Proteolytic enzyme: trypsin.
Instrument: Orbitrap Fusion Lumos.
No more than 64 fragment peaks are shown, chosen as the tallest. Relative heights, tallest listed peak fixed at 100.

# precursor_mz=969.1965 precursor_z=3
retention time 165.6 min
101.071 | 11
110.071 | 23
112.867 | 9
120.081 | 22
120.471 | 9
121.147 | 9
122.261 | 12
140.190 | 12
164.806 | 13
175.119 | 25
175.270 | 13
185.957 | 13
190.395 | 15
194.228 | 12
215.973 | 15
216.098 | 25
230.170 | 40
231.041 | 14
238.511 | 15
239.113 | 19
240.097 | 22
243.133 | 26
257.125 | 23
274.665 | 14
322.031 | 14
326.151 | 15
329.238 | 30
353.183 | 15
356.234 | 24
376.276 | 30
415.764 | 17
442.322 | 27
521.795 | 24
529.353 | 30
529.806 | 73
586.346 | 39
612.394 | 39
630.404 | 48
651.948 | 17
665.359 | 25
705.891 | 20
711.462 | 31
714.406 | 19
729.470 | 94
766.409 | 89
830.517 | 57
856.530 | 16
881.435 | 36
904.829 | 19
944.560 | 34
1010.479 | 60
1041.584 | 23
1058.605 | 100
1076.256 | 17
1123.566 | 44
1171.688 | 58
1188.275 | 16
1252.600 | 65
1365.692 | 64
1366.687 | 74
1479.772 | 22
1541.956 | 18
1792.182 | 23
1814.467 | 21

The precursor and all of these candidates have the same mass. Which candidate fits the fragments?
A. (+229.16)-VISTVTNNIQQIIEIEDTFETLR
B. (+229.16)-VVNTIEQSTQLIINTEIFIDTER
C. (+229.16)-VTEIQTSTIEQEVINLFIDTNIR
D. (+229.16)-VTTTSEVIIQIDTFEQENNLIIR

Answer: A

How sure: 99%
Matched peaks: {"175.119": "y1", "665.359": "y5", "766.409": "y6", "881.435": "y7", "1010.479": "y8", "1123.566": "y9", "1252.600": "y10", "1365.692": "y11", "329.238": "b1", "442.322": "b2", "529.353": "b3", "630.404": "b4", "729.470": "b5", "830.517": "b6", "944.560": "b7", "1058.605": "b8", "1171.688": "b9", "612.394": "b4-H2O", "711.462": "b5-H2O", "1041.584": "b8-NH3", "216.098": "TN internal", "243.133": "IE internal", "257.125": "QQ internal", "101.071": "Imm-Q", "120.081": "Imm-F", "230.170": "intact tag", "1366.687": "y11 M+1"}